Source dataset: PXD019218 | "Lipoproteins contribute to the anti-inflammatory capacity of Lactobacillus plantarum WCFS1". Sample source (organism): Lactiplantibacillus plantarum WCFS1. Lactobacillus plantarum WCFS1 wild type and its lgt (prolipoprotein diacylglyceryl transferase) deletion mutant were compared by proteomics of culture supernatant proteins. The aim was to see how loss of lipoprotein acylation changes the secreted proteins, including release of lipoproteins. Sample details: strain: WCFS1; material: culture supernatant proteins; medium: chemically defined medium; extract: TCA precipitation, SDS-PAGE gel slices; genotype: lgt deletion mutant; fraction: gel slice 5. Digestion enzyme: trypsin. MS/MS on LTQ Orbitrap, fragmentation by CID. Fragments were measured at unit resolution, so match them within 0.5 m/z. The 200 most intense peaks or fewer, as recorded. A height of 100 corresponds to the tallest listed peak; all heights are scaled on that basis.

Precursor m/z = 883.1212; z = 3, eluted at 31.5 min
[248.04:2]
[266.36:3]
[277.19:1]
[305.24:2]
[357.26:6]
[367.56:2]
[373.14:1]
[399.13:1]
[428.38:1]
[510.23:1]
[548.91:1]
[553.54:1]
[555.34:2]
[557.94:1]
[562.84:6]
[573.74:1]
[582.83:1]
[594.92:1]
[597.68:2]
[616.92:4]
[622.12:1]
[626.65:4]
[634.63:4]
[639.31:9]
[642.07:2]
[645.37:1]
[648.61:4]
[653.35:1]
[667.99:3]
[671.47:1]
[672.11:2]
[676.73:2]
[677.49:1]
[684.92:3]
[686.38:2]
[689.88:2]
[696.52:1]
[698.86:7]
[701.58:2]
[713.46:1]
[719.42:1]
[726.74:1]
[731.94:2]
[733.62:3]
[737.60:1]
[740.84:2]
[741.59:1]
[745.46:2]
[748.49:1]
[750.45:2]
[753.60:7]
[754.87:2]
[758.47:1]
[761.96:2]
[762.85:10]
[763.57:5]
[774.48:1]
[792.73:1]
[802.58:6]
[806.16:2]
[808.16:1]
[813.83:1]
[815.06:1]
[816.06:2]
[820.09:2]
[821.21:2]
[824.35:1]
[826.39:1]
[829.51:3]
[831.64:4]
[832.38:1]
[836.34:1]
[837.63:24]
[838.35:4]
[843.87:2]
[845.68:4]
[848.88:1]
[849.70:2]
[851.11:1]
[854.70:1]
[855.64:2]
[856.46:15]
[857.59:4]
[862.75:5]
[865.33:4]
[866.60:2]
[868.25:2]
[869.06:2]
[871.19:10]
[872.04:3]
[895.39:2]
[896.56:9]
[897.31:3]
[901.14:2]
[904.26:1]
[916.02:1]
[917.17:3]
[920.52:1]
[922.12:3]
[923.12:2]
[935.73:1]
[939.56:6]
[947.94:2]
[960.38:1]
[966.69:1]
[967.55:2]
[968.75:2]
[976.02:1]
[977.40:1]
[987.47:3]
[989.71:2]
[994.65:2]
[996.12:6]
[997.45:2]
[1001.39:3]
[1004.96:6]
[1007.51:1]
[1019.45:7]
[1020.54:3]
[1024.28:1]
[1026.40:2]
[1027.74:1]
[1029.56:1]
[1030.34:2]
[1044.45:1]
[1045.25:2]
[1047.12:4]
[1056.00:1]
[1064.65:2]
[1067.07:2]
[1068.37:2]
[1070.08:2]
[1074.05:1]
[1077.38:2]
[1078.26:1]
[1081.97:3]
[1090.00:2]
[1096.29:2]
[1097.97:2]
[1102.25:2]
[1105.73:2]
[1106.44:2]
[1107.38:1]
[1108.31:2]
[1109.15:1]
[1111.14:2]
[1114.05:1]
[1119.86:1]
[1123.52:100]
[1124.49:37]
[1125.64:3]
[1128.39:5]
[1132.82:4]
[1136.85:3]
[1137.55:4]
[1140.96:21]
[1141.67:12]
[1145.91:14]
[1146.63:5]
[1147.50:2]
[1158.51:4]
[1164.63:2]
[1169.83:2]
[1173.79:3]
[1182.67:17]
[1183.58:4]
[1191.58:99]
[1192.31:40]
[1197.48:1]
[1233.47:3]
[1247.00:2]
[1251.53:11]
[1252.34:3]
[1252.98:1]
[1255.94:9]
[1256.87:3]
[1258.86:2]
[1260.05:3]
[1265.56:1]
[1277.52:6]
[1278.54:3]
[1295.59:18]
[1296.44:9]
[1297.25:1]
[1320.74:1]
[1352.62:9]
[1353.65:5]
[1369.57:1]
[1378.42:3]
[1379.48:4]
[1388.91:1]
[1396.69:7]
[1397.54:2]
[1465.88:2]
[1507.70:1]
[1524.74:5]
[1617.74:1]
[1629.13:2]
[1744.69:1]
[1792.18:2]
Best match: HKTSTWDYYITKPSWNPNAPLK - 0.99
Modified residues: none | Chemical formula: C124H179N31O34 | Monoisotopic mass: 2646.3231 Da | Mass error: +7.1 ppm | Bonds covered: 14 of 21 | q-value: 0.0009 | Source protein: Adherence protein, chitin-binding domain (lp_1697, F9UP60) | Position in protein: 121-142 | Organism: Lactiplantibacillus plantarum | Observed mass: 2646.342 Da
Assigned peaks:
y3	357.26
y6	639.31
b11^2	698.86
y13^2	733.62
b12^2	762.85
y21^3	837.63
b7-H2O	838.35
b7	856.46
b7 iso1	857.59
y15^2	896.56
y8	939.56
b8-H2O	1001.39
b16^2	1004.96
b8	1019.45
b8 iso1	1020.54
y9	1026.40
y17^2	1047.12
y10	1123.52
y10 iso1	1124.49
y19^2	1140.96
b19^2	1145.91
b9 or y20-H2O^2	1182.67
y20^2	1191.58
y11 or b21^2	1251.53
y21^2	1255.94
b10	1295.59
b10 iso1	1296.44
y12	1352.62
y12 iso1	1353.65
b11	1396.69
b11 iso1	1397.54
y13	1465.88
b12	1524.74